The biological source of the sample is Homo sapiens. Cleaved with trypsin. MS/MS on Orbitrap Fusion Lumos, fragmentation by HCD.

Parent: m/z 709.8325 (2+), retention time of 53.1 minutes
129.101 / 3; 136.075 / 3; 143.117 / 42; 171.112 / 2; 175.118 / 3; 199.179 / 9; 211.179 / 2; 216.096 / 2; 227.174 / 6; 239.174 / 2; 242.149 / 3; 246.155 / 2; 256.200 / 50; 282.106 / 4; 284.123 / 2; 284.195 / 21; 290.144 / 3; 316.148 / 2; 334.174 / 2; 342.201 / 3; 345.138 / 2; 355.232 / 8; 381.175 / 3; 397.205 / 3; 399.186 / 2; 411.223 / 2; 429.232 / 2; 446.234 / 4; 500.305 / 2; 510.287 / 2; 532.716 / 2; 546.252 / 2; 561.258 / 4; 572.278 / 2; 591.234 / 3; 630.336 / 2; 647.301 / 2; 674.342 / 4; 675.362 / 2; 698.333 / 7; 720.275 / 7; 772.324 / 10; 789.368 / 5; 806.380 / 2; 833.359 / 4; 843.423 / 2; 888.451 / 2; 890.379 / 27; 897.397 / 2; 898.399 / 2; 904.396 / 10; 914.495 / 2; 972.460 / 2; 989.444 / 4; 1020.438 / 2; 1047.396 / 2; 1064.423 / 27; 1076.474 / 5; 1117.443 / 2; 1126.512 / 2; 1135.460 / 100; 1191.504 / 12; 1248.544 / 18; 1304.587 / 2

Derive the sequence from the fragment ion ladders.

The precursor at m/z 709.8325 with charge 2+ has a neutral mass of 1417.650 Da.

The y series goes from the C-terminus, and its starting value is water plus a proton (19.018):
y1 175.118: +156.100 = R
y2 246.155: +71.037 = A
y4 446.234: +200.079 = a gap (could be A + E, in either order)
y5 561.258: +115.024 = D
y6 674.342: +113.084 = L/I
y7 789.368: +115.026 = D
y8 904.396: +115.028 = D
y9 1064.423: +160.027 = C(+57.02)
y10 1135.460: +71.037 = A
y11 1248.544: +113.084 = L/I
Taking the last y ion from MH+ leaves 170.11 = L/I with the terminal +57.02

The b series goes from the N-terminus, and its starting value is a proton (1.007):
b1 171.112: +170.105 = L/I with the terminal +57.02
b2 284.195: +113.083 = L/I
b3 355.232: +71.037 = A

That gives (+57.02)-LLAC(+57.02)DDLD[200.079]AR; these steps do not settle the rest. L = Leu or Ile.

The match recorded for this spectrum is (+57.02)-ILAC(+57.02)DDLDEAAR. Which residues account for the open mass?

200.079 = EA (calculated 200.080)
Its calculated mass is 1417.651 Da, and the precursor gives 1417.650.

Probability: 85%
Assignments: 143.117 is a1; 171.112 is b1; 175.118 is y1; 246.155 is y2; 256.200 is a2; 284.195 is b2; 355.232 is b3; 446.234 is y4; 532.716 is y9^2; 561.258 is y5; 674.342 is y6; 789.368 is y7; 904.396 is y8; 1047.396 is y9-17; 1064.423 is y9; 1117.443 is y10-18; 1135.460 is y10; 1248.544 is y11